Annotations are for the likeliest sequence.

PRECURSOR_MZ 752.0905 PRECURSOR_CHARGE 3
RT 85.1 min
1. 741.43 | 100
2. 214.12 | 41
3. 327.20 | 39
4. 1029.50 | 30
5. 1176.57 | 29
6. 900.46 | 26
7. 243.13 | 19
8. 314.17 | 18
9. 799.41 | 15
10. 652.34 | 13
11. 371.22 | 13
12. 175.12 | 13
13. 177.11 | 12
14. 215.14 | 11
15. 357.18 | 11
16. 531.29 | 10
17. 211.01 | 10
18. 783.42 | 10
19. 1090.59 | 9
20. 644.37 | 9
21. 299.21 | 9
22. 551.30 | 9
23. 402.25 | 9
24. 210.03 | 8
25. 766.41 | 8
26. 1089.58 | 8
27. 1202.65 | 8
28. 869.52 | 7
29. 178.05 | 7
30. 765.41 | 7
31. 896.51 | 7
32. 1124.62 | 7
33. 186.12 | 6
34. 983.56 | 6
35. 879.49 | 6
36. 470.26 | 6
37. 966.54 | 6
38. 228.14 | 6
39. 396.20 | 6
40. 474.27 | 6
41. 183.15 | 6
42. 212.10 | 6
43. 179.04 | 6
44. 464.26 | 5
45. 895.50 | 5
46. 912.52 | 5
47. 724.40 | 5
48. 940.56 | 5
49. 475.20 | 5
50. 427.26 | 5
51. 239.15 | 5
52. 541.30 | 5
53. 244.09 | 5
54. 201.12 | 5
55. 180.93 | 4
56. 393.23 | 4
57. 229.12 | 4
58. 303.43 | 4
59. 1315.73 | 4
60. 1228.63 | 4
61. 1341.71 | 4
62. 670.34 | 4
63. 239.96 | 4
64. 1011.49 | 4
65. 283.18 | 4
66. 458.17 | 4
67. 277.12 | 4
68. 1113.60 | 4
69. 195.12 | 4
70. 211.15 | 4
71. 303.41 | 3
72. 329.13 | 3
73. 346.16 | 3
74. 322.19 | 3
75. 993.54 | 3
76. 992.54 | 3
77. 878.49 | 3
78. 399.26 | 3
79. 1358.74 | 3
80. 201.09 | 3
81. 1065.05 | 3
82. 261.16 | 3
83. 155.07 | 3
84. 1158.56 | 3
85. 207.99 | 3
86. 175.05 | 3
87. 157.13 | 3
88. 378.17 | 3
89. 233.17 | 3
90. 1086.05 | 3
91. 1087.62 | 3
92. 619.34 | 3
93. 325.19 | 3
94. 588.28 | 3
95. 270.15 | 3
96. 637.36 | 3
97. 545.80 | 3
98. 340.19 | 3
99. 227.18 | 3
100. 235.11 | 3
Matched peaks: none
Putative peptide: not identified

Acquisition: Organism(s): Candidatus Nitrospira inopinata. Digestion: trypsin. Which instrument and fragmentation? Q Exactive HF and HCD.